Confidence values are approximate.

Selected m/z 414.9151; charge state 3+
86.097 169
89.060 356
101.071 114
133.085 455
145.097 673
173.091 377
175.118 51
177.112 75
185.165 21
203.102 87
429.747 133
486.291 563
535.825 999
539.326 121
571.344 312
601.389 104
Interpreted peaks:
86.097: Imm-L/I
145.097: a2
173.091: b2
175.118: y1
429.747: y7^2
486.291: y8^2
535.825: y9^2
539.326: y5
571.344: y10^2
Proposed peptide: TAVLYRPLPGR, very high, 99%
PTMs: none
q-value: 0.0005
Protein match: Toluene tolerance protein (PP_4937, Q88D90)
Protein's organism: Pseudomonas putida

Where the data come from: Species of origin: Pseudomonas putida KT2440. Sample conditions: strain: PaW85 (KT2440 isogenic); material: whole cells; genotype: truA deletion; medium: M9 glucose + casamino acids; time: mid-log phase. Protein cleavage by trypsin. The experiment used LTQ Orbitrap XL as its mass spectrometer.